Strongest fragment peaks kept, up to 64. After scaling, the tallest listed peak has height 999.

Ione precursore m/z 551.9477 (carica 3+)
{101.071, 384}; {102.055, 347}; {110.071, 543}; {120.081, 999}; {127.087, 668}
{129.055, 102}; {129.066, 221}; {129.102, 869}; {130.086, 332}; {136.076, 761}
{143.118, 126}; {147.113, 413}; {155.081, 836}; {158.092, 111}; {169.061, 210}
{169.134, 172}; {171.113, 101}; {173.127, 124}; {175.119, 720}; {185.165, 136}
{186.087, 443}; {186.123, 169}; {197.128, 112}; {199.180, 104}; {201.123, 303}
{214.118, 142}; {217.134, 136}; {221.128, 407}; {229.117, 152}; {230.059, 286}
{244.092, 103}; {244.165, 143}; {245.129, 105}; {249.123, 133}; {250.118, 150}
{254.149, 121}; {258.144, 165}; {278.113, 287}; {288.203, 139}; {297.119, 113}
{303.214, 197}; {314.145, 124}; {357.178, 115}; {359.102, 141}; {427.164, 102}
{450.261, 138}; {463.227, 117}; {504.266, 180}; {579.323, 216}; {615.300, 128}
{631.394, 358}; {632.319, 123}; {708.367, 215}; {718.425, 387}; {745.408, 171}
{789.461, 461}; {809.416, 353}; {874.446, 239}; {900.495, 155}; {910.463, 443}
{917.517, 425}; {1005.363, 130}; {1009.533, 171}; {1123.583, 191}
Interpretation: GPVNYNVTTEFEKR [secure]
PTMs: none | Formula: C73H112N20O24 | Calculated monoisotopic mass: 1652.8158 Da | Species: Homo sapiens | Measured neutral mass: 1652.821 Da
Matched peaks:
- 102.055: imm. E
- 120.081: imm. F
- 127.087: a(2)
- 136.076: imm. Y
- 155.081: b(2)
- 158.092: y(1)-NH3
- 175.119: y(1)
- 254.149: b(3)
- 303.214: y(2)
- 579.323: y(4)
- 708.367: y(5)
- 809.416: y(6)
- 910.463: y(7)
- 1009.533: y(8)
- 1123.583: y(9)

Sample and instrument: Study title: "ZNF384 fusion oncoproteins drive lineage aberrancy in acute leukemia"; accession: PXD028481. organism=Homo sapiens. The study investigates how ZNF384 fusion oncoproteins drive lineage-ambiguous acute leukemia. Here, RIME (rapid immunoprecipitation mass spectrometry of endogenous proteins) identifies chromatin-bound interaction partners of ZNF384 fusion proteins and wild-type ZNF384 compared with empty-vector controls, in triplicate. Sample conditions: extract: RIME chromatin immunoprecipitation. Proteolytic enzyme: trypsin. Acquisition details: instrument Q Exactive, fragmentation HCD.